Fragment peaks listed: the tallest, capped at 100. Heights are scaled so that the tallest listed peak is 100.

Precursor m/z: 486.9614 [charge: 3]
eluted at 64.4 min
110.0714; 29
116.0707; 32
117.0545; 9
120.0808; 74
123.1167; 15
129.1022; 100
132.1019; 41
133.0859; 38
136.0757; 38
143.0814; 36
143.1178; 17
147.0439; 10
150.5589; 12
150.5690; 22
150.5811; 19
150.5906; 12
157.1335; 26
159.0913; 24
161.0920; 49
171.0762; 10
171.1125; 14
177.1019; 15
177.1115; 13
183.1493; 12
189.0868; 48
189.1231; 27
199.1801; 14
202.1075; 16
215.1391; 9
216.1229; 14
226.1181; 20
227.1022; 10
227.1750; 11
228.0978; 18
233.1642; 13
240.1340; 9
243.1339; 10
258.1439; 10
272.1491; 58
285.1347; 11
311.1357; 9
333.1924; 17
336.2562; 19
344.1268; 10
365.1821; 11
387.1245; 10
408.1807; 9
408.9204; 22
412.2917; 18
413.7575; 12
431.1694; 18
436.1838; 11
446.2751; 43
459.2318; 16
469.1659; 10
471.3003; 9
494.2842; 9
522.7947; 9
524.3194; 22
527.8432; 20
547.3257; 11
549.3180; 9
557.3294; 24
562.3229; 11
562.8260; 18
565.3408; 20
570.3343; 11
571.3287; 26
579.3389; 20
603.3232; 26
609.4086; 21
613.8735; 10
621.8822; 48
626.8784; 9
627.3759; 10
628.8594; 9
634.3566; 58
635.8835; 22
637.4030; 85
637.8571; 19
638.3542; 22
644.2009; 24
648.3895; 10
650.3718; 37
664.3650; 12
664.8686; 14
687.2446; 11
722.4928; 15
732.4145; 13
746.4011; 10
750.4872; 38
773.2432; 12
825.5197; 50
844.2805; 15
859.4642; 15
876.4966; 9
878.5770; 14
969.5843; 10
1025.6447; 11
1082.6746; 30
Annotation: 189.12 = y2+ +IG, 825.52 = y8+, 189.09 = b2+ +ST, 634.36 = b6+, 859.46 = b8+ +PQ, 494.28 = b9++ +K, 522.79 = b10++ +G, 579.34 = b11++ +I, 635.88 = b12++ +L, 171.11 = y2-H2O+, 171.08 = b2-H2O+, 228.10 = b3-H2O+, 570.33 = b11-H2O++, 626.88 = b12-H2O++, 161.09 = a2+, 333.19 = int(GFK), 412.29 = int(KGIL), 446.28 = int(GFKI), 524.32 = int(PQKGI), 637.40 = int(PQKGIL), 120.08 = imm. F, 627.38 = b12-H2O++ isotope
ID: STGFKIPQKGILIG [confident, 99%]
Modified residues: none | Intensity explained: 30% | Protein match: Carbamoyl-phosphate synthase [ammonia], mitochondrial (CPS1, P31327) | Protein positions: 1352-1365 | Measured neutral mass: 1457.862 Da | Order not fixed by the main ion series: S1-T2, G3-I6, P7-Q8, I13-G14

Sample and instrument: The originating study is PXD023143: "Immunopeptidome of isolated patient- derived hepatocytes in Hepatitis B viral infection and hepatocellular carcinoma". Material from Homo sapiens was analysed. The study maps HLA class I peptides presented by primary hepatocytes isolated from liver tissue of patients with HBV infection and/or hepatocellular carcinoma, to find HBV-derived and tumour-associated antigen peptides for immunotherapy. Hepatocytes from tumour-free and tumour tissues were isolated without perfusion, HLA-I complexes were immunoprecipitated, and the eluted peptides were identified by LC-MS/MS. Sample conditions: extract: HLA-I bound peptides (immunoprecipitation). Note that the peptides were measured with no protease digestion. How were the spectra acquired? On Orbitrap Fusion Lumos, using HCD.